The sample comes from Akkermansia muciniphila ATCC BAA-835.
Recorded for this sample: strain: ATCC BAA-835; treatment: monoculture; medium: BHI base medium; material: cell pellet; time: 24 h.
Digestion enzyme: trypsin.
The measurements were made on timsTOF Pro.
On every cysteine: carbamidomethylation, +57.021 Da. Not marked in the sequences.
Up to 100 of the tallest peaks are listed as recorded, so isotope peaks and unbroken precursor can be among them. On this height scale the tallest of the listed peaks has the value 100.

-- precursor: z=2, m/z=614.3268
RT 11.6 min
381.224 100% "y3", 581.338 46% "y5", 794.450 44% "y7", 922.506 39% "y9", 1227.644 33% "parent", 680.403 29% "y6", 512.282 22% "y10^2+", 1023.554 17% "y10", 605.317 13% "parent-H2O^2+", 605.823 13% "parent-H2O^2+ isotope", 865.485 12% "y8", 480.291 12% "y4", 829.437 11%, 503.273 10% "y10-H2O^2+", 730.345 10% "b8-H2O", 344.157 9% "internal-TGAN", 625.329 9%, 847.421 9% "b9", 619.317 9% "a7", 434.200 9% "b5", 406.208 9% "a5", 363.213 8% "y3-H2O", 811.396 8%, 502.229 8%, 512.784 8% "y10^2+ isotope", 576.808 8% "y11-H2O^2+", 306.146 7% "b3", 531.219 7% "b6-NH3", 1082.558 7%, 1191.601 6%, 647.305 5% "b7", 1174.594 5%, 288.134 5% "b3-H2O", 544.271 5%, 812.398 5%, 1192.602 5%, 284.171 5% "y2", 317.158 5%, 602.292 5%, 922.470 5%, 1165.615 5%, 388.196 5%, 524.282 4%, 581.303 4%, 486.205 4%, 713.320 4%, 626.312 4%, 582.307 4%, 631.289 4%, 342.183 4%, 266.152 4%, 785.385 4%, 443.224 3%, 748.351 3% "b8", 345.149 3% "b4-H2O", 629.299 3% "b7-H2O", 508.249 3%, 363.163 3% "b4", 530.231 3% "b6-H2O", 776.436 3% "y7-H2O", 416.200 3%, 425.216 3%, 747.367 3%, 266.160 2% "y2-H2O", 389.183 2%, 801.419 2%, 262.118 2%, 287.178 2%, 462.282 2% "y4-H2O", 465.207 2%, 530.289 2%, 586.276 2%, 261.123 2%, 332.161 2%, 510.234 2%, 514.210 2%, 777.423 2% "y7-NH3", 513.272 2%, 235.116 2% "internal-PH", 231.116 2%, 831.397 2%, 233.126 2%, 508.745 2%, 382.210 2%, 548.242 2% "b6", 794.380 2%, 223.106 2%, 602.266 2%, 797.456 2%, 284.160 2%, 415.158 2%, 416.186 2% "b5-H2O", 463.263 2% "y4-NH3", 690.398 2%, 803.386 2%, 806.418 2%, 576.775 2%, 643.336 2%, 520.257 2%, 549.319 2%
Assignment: GFTGANVTVPHK [almost certain]
Molecular formula: C55H86N16O16 | Mass error: -1.4 ppm | Intensity explained: 72% | Measured neutral mass: 1226.639 Da | Residues whose order the peaks leave open: G1-F2, H11-K12